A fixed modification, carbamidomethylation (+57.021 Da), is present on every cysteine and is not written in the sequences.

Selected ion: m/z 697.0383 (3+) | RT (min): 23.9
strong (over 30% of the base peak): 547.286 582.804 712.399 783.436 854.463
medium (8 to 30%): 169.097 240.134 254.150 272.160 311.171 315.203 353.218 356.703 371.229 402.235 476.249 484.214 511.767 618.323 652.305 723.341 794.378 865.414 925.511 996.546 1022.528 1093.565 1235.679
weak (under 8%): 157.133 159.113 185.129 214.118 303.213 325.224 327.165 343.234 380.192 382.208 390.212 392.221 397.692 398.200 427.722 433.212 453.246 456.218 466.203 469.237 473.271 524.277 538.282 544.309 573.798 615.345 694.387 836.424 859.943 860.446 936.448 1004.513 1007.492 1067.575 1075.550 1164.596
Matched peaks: 315.203 is y3 | 402.235 is y4 | 473.271 is y5 | 544.309 is y6 | 615.345 is y7 | 712.399 is y8 | 356.703 is y8^2 | 783.436 is y9 | 392.221 is y9^2 | 925.511 is y11 | 996.546 is y12 | 1067.575 is y13 | 1235.679 is y15 | 859.943 is y22^2 | 185.129 is b2 | 272.160 is b3 | 371.229 is b4 | 1022.528 is b13 | 1093.565 is b14 | 1164.596 is b15 | 694.387 is y8-H2O | 254.150 is b3-H2O | 353.218 is b4-H2O | 836.424 is b11-H2O | 1004.513 is b13-H2O | 1075.550 is b14-H2O | 157.133 is a2 | 343.234 is a4 | 169.097 is internal-AP | 214.118 is internal-AAA | 240.134 is internal-APA | 311.171 is internal-APAA | 327.165 is internal-AASP | 382.208 is internal-PAAAA | 398.200 is internal-PAAAS | 453.246 is internal-PAAAAA | 860.446 is y22^2 iso1
Top candidate: LASVPSGGGGAPAAAAAAPAAASPAK [secure, 99%]
Formula: C90H149N27O30
Theoretical neutral mass: 2088.0964 Da
Precursor neutral mass: 2088.093 Da
Residues whose order the peaks leave open: L1-A2, P5-A11, P12-A13, P24-K26

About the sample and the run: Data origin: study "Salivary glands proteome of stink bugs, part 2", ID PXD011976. This sample is of Nezara viridula origin. Conditions of this sample: material: salivary glands; sex and stage: mature female; extract: soluble protein extract, trypsin digest. The digesting enzyme was trypsin. The data come from Q Exactive Plus.